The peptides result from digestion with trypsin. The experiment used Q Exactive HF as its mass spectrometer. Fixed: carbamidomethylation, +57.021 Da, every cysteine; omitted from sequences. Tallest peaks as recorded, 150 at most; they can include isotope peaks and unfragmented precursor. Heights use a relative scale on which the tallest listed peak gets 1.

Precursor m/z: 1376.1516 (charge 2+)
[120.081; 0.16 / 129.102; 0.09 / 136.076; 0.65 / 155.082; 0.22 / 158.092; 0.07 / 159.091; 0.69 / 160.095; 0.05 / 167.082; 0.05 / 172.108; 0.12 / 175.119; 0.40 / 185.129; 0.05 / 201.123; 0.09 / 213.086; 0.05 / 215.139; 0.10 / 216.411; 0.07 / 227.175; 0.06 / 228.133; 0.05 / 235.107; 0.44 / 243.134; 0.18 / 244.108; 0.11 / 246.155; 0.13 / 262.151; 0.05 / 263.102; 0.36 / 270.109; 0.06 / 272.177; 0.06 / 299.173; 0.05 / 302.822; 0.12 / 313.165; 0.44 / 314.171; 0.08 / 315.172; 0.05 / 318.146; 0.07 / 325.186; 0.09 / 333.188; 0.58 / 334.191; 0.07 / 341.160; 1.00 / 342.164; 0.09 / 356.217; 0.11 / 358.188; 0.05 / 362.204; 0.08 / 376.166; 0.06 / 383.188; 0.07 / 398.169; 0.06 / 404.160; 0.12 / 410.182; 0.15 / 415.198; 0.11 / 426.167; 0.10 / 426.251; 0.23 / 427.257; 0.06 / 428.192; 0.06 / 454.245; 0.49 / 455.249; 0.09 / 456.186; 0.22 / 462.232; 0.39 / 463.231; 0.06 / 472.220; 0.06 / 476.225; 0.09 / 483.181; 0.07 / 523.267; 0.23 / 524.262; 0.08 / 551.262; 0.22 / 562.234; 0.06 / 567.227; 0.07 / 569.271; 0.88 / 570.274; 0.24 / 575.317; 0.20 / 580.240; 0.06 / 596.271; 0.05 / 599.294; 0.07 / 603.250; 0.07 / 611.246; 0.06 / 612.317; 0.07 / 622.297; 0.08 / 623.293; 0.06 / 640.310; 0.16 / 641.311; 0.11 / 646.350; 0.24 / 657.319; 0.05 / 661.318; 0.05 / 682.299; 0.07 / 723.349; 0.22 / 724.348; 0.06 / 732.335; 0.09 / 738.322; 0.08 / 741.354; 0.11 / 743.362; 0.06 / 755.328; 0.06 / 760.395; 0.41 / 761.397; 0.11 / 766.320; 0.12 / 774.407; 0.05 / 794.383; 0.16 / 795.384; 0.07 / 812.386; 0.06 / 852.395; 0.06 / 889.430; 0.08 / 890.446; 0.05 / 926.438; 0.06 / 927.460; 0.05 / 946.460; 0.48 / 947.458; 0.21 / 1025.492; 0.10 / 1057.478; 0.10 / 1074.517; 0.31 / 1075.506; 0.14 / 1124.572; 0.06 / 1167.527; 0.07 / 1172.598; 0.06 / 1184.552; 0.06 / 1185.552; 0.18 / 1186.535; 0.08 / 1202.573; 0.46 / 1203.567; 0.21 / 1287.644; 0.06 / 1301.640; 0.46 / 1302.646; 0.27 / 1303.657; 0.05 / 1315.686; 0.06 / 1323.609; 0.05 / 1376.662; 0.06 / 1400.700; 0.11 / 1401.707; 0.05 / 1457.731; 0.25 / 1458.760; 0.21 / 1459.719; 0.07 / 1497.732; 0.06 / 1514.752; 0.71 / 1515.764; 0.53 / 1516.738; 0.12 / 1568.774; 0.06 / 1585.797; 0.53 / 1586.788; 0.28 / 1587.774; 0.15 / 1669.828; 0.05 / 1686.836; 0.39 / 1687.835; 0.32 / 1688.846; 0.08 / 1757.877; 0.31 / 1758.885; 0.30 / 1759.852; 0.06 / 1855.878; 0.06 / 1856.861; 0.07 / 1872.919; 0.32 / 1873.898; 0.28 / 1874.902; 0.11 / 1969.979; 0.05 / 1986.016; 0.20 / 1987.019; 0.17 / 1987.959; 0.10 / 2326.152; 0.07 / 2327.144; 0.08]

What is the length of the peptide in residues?
26 residues.

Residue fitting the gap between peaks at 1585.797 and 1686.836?
The gap equals 101.039 and corresponds to threonine (T), which has a residue mass of 101.048.

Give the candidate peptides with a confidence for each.
DFYPGWLDATAGGVVQQGENALESAR
Conf.: 99%
Other possibilities: none

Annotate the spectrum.
120.081 (imm F), 136.076 (imm Y), 155.082 (internal-PG), 158.092 (y1-NH3), 159.091 (imm W), 160.095 (imm W isotope), 175.119 (y1), 185.129 (internal-AL), 215.139 (internal-LE-CO), 228.133 (internal-VQ), 235.107 (a2), 243.134 (internal-LE), 244.108 (internal-GW), 246.155 (y2), 263.102 (b2), 299.173 (internal-NAL), 314.171 (internal-ALE), 318.146 (internal-YPG), 333.188 (y3), 334.191 (y3 isotope), 341.160 (internal-PGW), 342.164 (internal-PGW isotope), 398.169 (a3), 415.198 (internal-WLD), 426.167 (b3), 454.245 (internal-PGWL), 455.249 (internal-PGWL isotope), 462.232 (y4), 463.231 (y4 isotope), 472.220 (internal-GWLD), 562.234 (b5-H2O), 569.271 (internal-PGWLD), 570.274 (internal-PGWLD isotope), 575.317 (y5), 580.240 (b5), 640.310 (internal-PGWLDA), 641.311 (internal-PGWLDA isotope), 646.350 (y6), 738.322 (a6), 743.362 (y7-NH3), 760.395 (y7), 761.397 (y7 isotope), 766.320 (b6), 889.430 (y8), 946.460 (y9), 947.458 (y9 isotope), 1057.478 (y10-NH3), 1074.517 (y10), 1184.552 (y11-H2O), 1185.552 (y11-NH3), 1202.573 (y11), 1203.567 (y11 isotope), 1301.640 (y12), 1302.646 (y12 isotope), 1303.657 (y12 2nd isotope), 1400.700 (y13), 1401.707 (y13 isotope), 1457.731 (y14), 1497.732 (y15-NH3), 1514.752 (y15), 1515.764 (y15 isotope), 1568.774 (y16-NH3), 1585.797 (y16), 1586.788 (y16 isotope), 1669.828 (y17-NH3), 1686.836 (y17), 1687.835 (y17 isotope), 1688.846 (y17 2nd isotope), 1757.877 (y18), 1758.885 (y18 isotope), 1855.878 (y19-NH3), 1872.919 (y19), 1986.016 (y20), 1987.019 (y20 isotope), 2326.152 (y23), 2327.144 (y23 isotope)